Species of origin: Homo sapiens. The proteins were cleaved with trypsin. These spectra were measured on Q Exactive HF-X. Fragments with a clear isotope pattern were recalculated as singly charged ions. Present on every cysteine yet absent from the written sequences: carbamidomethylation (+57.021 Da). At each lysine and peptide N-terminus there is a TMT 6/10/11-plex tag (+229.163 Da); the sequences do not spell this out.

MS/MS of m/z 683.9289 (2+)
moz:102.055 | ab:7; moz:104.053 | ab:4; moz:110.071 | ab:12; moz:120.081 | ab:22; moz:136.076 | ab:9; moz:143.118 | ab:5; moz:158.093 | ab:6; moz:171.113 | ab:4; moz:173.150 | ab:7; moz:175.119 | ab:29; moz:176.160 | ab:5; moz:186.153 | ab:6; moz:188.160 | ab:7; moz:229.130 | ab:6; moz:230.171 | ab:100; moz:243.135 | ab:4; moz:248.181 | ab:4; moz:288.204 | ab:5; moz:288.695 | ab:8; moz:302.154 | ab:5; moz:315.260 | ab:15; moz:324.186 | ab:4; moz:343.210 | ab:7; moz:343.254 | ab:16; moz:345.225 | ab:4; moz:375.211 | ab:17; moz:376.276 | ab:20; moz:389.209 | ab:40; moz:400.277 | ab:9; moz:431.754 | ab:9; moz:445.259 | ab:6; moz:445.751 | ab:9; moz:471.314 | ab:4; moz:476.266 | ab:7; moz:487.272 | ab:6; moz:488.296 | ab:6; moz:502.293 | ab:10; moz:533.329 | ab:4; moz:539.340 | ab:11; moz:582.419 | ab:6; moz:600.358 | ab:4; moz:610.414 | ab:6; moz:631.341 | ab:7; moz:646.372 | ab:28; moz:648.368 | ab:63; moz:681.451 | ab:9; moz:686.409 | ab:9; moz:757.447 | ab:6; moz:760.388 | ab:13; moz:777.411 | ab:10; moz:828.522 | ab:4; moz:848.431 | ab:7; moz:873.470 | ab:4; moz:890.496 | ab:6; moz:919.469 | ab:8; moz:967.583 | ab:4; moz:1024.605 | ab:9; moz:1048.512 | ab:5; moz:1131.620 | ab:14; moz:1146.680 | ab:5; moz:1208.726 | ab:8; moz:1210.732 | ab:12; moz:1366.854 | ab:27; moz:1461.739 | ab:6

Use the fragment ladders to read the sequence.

From precursor m/z 683.9289 and charge 2+, the neutral mass comes to 1365.843 Da.

Take water plus a proton (19.018) as the start and read the y series from the C-terminus:
y1 376.276: +357.258 = K(+229.16)
y2 539.340: +163.064 = Y
y3 686.409: +147.069 = F
y4 757.447: +71.038 = A
y6 967.583: +210.136 = a mass that would fit L/I + P
y7 1024.605: +57.022 = G
Gap between the last y ion and the whole peptide (MH+): 342.25 = L/I with the terminal +229.16

From a start of one proton (1.007), the b ions read from the N-terminal end:
b1 343.254: +342.247 = L/I with the terminal +229.16
b2 400.277: +57.023 = G
b4 610.414: +210.137 = a mass that would fit L/I + P
b5 681.451: +71.037 = A
b6 828.522: +147.071 = F
Gap from the last b ion to MH+ - H2O: 520.32 = a mass that would fit K(+229.16) + Y

That gives LG(210.137 Da)AFYK; these steps do not settle the rest. Each L may be isoleucine.

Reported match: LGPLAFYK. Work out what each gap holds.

Gap 210.137 -> PL (210.137)
Total: 1365.843 Da calculated, 1365.843 Da from the precursor.

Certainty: 99%
Ion assignments: y(1) at 376.276, y(2) at 539.340, y(3) at 686.409, y(4) at 757.447, y(6) at 967.583, y(7) at 1024.605, b(1) at 343.254, b(2) at 400.277, b(4) at 610.414, b(5) at 681.451, b(6) at 828.522, a(1) at 315.260, a(4) at 582.419, prec at 1366.854, imm(F) at 120.081, imm(Y) at 136.076, tag ion at 230.171